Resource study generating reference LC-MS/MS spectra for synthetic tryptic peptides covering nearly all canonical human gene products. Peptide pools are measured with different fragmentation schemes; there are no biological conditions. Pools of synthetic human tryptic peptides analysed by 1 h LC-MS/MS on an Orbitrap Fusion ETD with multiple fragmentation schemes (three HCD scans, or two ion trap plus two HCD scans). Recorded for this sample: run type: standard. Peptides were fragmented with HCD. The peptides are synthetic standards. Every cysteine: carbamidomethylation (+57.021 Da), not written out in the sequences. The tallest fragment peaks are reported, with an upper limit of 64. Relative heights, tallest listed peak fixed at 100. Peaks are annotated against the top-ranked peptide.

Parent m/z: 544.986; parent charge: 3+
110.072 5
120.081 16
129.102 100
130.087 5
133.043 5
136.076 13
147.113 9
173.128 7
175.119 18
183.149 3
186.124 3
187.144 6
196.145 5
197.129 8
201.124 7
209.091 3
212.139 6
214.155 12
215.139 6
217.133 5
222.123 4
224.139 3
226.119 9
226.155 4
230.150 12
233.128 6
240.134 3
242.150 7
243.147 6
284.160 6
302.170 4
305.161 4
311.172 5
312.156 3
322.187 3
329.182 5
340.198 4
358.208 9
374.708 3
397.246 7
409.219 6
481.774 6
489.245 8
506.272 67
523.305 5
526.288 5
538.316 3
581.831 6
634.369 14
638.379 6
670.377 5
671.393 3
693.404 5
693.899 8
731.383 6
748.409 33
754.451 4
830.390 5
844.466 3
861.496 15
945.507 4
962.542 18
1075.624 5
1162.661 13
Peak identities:
175.119	y1 +R
322.187	y2 +F
409.219	y3 +S
506.272	y4 +P
634.369	y5 +K
748.409	y6 +N
374.708	y6^2
861.496	y7 +I
962.542	y8 +T
481.774	y8^2
1075.624	y9 +L
538.316	y9^2
1162.661	y10 +S
581.831	y10^2
638.379	y11^2 +L
230.150	b2 +TK
358.208	b3 +Q
305.161	y2-NH3
489.245	y4-NH3
731.383	y6-NH3
844.466	y7-NH3
945.507	y8-NH3
693.404	y12-H2O^2
212.139	b2-H2O
340.198	b3-H2O
754.451	b7-H2O
173.128	LS-CO internal
187.144	LT-CO internal
197.129	LT-H2O internal
201.124	LS internal
214.155	QL-CO internal
215.139	LT internal
226.155	KP internal
242.150	QL internal
243.147	NK internal
284.160	SLT-H2O internal
302.170	SLT internal
311.172	QLS-H2O internal
329.182	QLS internal
120.081	Imm-F
Possible identities:
- TKQLSLTINKPSFR - 98%
Bond coverage: 12 of 13; Precursor neutral mass: 1631.936 Da